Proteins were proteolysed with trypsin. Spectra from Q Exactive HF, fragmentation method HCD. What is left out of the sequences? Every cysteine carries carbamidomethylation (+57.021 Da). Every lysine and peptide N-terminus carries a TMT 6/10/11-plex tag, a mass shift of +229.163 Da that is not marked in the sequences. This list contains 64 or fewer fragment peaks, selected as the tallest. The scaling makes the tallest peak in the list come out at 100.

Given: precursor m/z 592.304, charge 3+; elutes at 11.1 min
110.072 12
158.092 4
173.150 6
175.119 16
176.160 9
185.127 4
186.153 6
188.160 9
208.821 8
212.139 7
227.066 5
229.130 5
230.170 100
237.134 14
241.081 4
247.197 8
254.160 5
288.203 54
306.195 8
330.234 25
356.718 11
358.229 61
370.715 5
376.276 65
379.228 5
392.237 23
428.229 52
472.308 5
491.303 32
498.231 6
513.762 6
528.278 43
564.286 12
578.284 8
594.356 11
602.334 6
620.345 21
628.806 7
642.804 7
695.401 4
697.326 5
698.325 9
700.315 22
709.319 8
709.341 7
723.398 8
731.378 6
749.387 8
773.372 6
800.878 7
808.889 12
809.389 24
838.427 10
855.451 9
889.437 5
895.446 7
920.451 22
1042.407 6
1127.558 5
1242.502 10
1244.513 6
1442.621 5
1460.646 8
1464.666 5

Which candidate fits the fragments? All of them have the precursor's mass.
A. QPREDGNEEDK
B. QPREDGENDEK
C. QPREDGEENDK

Selected: A, QPREDGNEEDK.

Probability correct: 99%
Fragment matches: 376.276 [y1] | 491.303 [y2] | 620.345 [y3] | 749.387 [y4] | 920.451 [y6] | 709.341 [y10++] | 358.229 [b1] | 306.195 [b3++] | 370.715 [b4++] | 855.451 [b5] | 428.229 [b5++] | 513.762 [b7++] | 578.284 [b8++] | 642.804 [b9++] | 700.315 [b10++] | 602.334 [y3-H2O] | 731.378 [y4-H2O] | 594.356 [b3-NH3] | 723.398 [b4-NH3] | 838.427 [b5-NH3] | 895.446 [b6-NH3] | 330.234 [a1] | 254.160 [internal PR] | 498.231 [internal PRED] | 230.170 [intact tag]